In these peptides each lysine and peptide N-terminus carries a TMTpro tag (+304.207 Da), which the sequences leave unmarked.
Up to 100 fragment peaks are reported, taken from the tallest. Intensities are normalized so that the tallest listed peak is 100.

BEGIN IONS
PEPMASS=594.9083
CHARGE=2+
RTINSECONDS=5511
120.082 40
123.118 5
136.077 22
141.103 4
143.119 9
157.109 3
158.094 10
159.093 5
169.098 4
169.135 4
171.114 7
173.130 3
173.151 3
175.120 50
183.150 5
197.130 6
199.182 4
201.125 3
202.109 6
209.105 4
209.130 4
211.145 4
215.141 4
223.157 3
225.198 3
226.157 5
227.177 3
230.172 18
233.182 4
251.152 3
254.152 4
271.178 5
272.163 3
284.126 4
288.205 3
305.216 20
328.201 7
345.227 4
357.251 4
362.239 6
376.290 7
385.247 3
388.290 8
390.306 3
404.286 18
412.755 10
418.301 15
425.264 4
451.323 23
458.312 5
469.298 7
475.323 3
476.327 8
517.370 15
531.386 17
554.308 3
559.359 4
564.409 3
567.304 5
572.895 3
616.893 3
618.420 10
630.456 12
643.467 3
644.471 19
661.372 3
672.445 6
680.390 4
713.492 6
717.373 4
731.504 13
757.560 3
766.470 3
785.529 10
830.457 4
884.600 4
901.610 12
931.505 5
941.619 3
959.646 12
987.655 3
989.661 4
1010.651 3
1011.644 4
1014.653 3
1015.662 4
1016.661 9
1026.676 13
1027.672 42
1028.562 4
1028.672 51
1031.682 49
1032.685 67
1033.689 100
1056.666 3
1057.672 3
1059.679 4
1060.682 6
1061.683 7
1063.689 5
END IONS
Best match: VLLTLGIR
ID confidence: firm
Runners-up: none
Molecular formula: C49[13C]7H102N12[15N]2O13 | Intensity explained: 21% | From protein: Cell cycle and apoptosis regulator protein 2 (Ccar2, Q8VDP4) | Location: 727-734 | Species: Mus musculus | Measured neutral mass: 1187.802 Da
Marked peaks:
| m/z | ion |
|---|---|
| 175.120 | y1 |
| 288.205 | y2 |
| 345.227 | y3 |
| 458.312 | y4 |
| 559.359 | y5 |
| 672.445 | y6 |
| 785.529 | y7 |
| 404.286 | b1 |
| 517.370 | b2 |
| 630.456 | b3 |
| 731.504 | b4 |
| 901.610 | b6 |
| 157.109 | y1-H2O |
| 158.094 | y1-NH3 |
| 271.178 | y2-NH3 |
| 328.201 | y3-NH3 |
| 713.492 | b4-H2O |
| 376.290 | a1 |
| 305.216 | cleaved tag |

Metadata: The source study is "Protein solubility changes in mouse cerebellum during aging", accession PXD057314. Organism: Mus musculus. The sample: run type: fraction series; material: cerebellum; fraction: 54. For digestion, trypsin was used. Instrument: Orbitrap Exploris 480, HCD.